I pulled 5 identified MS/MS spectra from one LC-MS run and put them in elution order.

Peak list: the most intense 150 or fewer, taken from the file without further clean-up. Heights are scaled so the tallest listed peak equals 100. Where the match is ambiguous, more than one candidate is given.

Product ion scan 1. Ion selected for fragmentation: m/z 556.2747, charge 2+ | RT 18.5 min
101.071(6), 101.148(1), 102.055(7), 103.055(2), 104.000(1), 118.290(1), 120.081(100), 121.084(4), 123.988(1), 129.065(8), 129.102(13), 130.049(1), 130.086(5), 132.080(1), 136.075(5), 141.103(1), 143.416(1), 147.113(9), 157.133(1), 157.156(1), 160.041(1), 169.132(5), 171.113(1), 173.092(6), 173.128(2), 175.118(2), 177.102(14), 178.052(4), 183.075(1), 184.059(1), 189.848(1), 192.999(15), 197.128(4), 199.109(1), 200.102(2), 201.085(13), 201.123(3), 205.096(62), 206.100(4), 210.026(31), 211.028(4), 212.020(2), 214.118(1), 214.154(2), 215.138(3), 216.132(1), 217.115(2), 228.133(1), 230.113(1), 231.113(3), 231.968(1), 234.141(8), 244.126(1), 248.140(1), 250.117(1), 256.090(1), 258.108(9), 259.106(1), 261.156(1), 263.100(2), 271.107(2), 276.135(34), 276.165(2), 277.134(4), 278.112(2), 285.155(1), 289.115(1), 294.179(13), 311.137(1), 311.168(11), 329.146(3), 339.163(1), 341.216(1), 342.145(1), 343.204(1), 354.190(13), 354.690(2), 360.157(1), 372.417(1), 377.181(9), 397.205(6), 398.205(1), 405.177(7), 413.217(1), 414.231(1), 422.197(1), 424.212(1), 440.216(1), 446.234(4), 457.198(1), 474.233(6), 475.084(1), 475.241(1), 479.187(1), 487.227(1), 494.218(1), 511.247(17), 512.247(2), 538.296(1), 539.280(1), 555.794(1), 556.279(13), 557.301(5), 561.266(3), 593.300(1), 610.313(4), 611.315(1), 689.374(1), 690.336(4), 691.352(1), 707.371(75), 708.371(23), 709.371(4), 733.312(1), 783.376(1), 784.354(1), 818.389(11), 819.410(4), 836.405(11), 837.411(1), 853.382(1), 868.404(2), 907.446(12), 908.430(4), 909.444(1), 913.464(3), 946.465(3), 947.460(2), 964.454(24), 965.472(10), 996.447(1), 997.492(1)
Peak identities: 147.113: y1+ +K, 234.141: y2+ +S, 397.205: y3+ +Y, 511.247: y4+ +N, 610.313: y5+ +V, 707.371: y6+ +P, 354.190: y6++, 836.405: y7+ +E, 907.446: y8+ +A, 964.454: y9+ +G, 205.096: b2+ +FG, 276.135: b3+ +A, 405.177: b4+ +E, 129.102: y1-H2O+, 130.086: y1-NH3+, 216.132: y2-H2O+, 217.115: y2-NH3+, 494.218: y4-NH3+, 593.300: y5-NH3+, 689.374: y6-H2O+, 690.336: y6-NH3+, 818.389: y7-H2O+, 946.465: y9-H2O+, 474.233: y9-NH3++, 177.102: a2+, 248.140: a3+, 377.181: a4+, 101.071: internal-GA-CO, 129.065: internal-GA, 169.132: internal-PV-CO, 173.092: internal-AE-CO, 183.075: internal-AE-H2O, 197.128: internal-PV, 201.085: internal-AE, 214.118: internal-VN, 250.117: internal-NY-CO, 258.108: internal-GAE, 278.112: internal-NY, 311.168: internal-PVN, 561.266: internal-PVNYS, 102.055: Imm-E, 120.081: Imm-F, 136.075: Imm-Y, 121.084: Imm-F isotope, 206.100: b2+ isotope, 354.690: y6++ isotope, 398.205: y3+ isotope, 512.247: y4+ isotope, 611.315: y5+ isotope, 708.371: y6+ isotope, 709.371: y6+ 2nd isotope, 837.411: y7+ isotope, 947.460: y9-H2O+ isotope
Candidate: FGAEPVNYSK
Conf.: secure
Residues the ladder does not order: none

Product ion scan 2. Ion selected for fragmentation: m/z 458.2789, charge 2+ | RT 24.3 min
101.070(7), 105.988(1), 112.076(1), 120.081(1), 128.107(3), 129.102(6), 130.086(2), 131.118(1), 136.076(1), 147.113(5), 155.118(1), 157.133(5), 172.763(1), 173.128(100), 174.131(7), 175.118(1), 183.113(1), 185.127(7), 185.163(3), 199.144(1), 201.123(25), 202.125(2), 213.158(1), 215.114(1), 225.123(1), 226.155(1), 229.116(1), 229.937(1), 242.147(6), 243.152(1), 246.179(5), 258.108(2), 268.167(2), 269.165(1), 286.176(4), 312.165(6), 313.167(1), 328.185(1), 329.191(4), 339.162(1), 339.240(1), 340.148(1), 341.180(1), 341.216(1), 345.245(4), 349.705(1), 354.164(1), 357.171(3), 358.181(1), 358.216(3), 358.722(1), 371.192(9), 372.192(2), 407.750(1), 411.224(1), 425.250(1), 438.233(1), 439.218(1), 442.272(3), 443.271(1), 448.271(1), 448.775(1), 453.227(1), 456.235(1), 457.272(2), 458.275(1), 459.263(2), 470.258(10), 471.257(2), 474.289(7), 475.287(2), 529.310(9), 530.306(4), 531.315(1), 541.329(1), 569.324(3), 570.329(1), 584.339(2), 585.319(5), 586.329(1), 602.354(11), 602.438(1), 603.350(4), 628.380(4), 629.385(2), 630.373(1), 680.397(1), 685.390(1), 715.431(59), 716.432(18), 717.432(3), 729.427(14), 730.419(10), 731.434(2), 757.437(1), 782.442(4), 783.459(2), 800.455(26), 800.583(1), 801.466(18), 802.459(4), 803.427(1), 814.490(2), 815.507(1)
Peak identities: 147.113: y1+ +K, 246.179: y2+ +V, 345.245: y3+ +V, 474.289: y4+ +E, 602.354: y5+ +Q, 715.431: y6+ +I, 358.216: y6++, 814.490: y7+ +V, 407.750: y7++, 201.123: b2+ +TV, 442.272: b4+ +IQ, 129.102: y1-H2O+, 130.086: y1-NH3+, 584.339: y5-H2O+, 585.319: y5-NH3+, 349.705: y6-NH3++, 183.113: b2-H2O+, 173.128: a2+, 458.275: p++, 185.163: internal-VI-CO, 199.144: internal-VV, 213.158: internal-VI, 229.116: internal-EV, 242.147: internal-IQ, 258.108: internal-QE, 328.185: internal-EVV, 341.216: internal-VIQ, 371.192: internal-IQE, 470.258: internal-VIQE, 101.070: Imm-Q, 174.131: a2+ isotope, 202.125: b2+ isotope, 243.152: internal-IQ isotope, 372.192: internal-IQE isotope, 443.271: b4+ isotope, 471.257: internal-VIQE isotope, 716.432: y6+ isotope, 717.432: y6+ 2nd isotope
Candidate: TVIQEVVK
Conf.: secure
Residues the ladder does not order: none

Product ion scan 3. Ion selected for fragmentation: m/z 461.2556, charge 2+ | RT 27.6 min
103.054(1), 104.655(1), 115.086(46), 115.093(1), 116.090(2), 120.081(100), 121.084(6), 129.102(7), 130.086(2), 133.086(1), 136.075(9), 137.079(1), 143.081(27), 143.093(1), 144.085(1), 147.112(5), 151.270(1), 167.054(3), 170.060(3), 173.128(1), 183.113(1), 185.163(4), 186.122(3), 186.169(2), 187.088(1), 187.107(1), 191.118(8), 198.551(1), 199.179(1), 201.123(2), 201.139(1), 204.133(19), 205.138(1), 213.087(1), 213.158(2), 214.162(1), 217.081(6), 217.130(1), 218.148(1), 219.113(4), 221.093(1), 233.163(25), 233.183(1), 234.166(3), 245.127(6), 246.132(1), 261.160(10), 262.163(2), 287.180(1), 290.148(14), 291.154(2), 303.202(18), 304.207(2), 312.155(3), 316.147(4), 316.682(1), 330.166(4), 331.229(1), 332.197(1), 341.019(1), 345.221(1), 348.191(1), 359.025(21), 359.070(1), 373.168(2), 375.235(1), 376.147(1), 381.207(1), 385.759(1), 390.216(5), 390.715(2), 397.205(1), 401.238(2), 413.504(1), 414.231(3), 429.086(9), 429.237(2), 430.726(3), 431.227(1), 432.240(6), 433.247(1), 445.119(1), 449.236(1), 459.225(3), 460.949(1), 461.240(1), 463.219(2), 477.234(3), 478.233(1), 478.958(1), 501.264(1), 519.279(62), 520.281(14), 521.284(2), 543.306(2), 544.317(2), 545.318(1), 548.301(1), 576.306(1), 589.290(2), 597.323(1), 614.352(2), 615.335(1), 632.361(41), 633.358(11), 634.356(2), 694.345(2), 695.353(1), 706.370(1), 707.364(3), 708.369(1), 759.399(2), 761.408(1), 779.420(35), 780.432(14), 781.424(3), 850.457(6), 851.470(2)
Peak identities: 147.112: y1+ +K, 204.133: y2+ +G, 303.202: y3+ +V, 432.240: y4+ +E, 519.279: y5+ +S, 632.361: y6+ +L, 316.682: y6++, 779.420: y7+ +F, 390.216: y7++, 850.457: y8+ +A, 143.081: b2+ +AA, 290.148: b3+ +F, 129.102: y1-H2O+, 130.086: y1-NH3+, 186.122: y2-H2O+, 187.107: y2-NH3+, 414.231: y4-H2O+, 501.264: y5-H2O+, 614.352: y6-H2O+, 615.335: y6-NH3+, 761.408: y7-H2O+, 381.207: y7-H2O++, 115.086: a2+, 173.128: internal-LS-CO, 183.113: internal-LS-H2O, 191.118: internal-AF-CO, 201.123: internal-LS, 217.081: internal-SE, 219.113: internal-AF, 233.163: internal-FL-CO, 261.160: internal-FL, 312.155: internal-LSE-H2O, 316.147: internal-SEV, 330.166: internal-LSE, 332.197: internal-AFL, 348.191: internal-FLS, 373.168: internal-SEVG, 477.234: internal-FLSE, 120.081: Imm-F, 116.090: a2+ isotope, 121.084: Imm-F isotope, 144.085: b2+ isotope, 205.138: y2+ isotope, 234.166: internal-FL-CO isotope, 262.163: internal-FL isotope, 291.154: b3+ isotope, 304.207: y3+ isotope, 390.715: y7++ isotope, 433.247: y4+ isotope, 478.233: internal-FLSE isotope, 520.281: y5+ isotope, 521.284: y5+ 2nd isotope
Candidate: AAFLSEVGK
Conf.: secure
Residues the ladder does not order: none

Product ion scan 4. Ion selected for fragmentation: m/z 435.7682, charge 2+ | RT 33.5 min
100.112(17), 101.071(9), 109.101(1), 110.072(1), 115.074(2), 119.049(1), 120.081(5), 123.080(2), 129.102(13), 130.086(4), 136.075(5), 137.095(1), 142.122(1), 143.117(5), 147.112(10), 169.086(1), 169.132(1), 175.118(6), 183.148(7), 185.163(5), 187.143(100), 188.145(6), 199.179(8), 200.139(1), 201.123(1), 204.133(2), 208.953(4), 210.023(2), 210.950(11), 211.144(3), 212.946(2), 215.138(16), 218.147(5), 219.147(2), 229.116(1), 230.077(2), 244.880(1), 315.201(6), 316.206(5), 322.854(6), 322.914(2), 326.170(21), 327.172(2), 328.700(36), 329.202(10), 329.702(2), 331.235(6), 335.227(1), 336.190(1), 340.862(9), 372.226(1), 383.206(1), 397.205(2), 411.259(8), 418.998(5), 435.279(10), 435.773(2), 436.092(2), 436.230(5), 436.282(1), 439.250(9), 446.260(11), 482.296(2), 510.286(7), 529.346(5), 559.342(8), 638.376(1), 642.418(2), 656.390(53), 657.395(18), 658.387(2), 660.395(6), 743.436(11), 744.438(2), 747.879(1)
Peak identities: 147.112: y1+ +K, 218.147: y2+ +A, 331.235: y3+ +I, 446.260: y4+ +D, 559.342: y5+ +L, 656.390: y6+ +P, 328.700: y6++, 215.138: b2+ +TL, 129.102: y1-H2O+, 130.086: y1-NH3+, 200.139: y2-H2O+, 201.123: y2-NH3+, 638.376: y6-H2O+, 187.143: a2+, 183.148: internal-LP-CO, 211.144: internal-LP, 229.116: internal-LD, 326.170: internal-PLD, 439.250: internal-LPLD, 510.286: internal-PLDIA, 188.145: a2+ isotope, 327.172: internal-PLD isotope, 329.202: y6++ isotope, 329.702: y6++ 2nd isotope, 657.395: y6+ isotope
Candidate: TLPLDIAK
Conf.: secure
Residues the ladder does not order: T1-L2

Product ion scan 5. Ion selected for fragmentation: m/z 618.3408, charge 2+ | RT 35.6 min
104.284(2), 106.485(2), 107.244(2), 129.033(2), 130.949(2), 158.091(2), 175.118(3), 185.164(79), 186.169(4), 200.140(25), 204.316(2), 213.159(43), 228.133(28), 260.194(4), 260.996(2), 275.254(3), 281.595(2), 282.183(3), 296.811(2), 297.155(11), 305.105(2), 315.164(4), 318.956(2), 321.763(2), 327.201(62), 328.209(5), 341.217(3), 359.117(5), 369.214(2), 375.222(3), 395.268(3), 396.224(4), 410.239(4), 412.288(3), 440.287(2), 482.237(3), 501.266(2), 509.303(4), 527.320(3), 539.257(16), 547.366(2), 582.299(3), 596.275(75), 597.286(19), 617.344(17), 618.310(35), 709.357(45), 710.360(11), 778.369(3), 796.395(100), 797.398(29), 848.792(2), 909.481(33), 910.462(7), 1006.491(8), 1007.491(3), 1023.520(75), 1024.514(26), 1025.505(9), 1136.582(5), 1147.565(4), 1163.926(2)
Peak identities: 175.118: y1+ +R, 482.237: y4+ +GYS, 539.257: y5+ +G, 596.275: y6+ +G, 709.357: y7+ +L, 796.395: y8+ +S, 909.481: y9+ +L, 1023.520: y10+ +N, 1136.582: y11+ +I, 213.159: b2+ +VI, 327.201: b3+ +N, 440.287: b4+ +L, 527.320: b5+ +S, 158.091: y1-NH3+, 778.369: y8-H2O+, 1006.491: y10-NH3+, 509.303: b5-H2O+, 185.164: a2+, 200.140: internal-IN-CO, 228.133: internal-IN, 297.155: internal-NLS-H2O, 315.164: internal-NLS, 341.217: internal-INL, 186.169: a2+ isotope, 710.360: y7+ isotope, 797.398: y8+ isotope, 1007.491: y10-NH3+ isotope, 1024.514: y10+ isotope
Candidate: VINLSLGGGYSR
Conf.: secure
Residues the ladder does not order: G9-S11

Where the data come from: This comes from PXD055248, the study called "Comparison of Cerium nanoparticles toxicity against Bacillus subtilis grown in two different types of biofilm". The sample comes from Bacillus subtilis. Cell pellets lysed in urea/CTAB buffer, proteins embedded in photopolymerised polyacrylamide plugs, reduced, alkylated, in-gel trypsin digestion; nanoLC C18 (nanoACQUITY) coupled to Q Exactive Plus, positive mode, top-10 data-dependent HCD. Conditions of this sample: strain: NCIB3610. The proteins underwent trypsin digestion.